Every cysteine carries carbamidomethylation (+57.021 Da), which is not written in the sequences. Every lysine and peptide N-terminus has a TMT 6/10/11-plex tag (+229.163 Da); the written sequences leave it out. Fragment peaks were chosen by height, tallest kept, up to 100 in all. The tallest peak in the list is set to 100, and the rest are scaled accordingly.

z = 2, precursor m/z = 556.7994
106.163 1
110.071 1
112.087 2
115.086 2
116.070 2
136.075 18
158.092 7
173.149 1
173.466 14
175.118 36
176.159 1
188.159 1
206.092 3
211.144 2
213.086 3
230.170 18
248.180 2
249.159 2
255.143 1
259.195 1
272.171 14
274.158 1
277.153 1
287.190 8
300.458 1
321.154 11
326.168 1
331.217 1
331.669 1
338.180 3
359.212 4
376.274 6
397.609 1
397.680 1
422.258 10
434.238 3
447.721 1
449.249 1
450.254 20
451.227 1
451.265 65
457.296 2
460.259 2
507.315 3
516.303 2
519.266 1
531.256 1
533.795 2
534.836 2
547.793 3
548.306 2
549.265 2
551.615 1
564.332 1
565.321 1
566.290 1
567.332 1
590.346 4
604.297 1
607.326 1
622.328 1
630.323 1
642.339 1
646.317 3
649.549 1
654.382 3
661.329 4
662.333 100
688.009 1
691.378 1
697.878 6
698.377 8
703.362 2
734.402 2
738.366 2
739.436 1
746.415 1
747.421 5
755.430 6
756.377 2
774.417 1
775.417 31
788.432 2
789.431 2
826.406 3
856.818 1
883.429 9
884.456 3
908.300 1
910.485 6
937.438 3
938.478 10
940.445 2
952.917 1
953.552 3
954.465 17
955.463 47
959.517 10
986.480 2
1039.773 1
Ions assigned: 175.118 (y(1)), 338.180 (y(2)), 451.265 (y(3)), 566.290 (y(4)), 826.406 (y(6)), 287.190 (b(1)), 450.254 (b(2)), 662.333 (b(4)), 775.417 (b(5)), 938.478 (b(6)), 158.092 (y(1)-NH3), 321.154 (y(2)-NH3), 434.238 (y(3)-NH3), 549.265 (y(4)-NH3), 646.317 (y(5)-NH3), 259.195 (a(1)), 422.258 (a(2)), 747.421 (a(5)), 910.485 (a(6)), 547.793 (prec-H2O 2+), 213.086 (internal PD), 249.159 (internal LY-CO), 277.153 (internal LY), 326.168 (internal PDL), 112.087 (imm. R-NH3), 136.075 (imm. Y), 230.170 (intact tag)
Possible identities:
  GYPDLYR - very high
PTMs: only the fixed ones | Molecular formula: C49[13C]4H78N11[15N]O14 | Theoretical neutral mass: 1111.5865 Da | Precursor error: -2.0 ppm | Intensity explained: 60% | Precursor neutral mass: 1111.584 Da

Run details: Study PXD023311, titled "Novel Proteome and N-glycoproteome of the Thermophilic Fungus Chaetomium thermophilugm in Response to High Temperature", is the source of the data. The sample material stems from Thermochaetoides thermophila. Recorded for this sample: strain: CGMCC 3.17990; material: mycelium; medium: CCM medium; time: 3 days growth; temperature: 30, 50 and 55 °C mixed in one TMT set; fraction: 4. Digested with trypsin. Which instrument and fragmentation? Q Exactive Plus and HCD.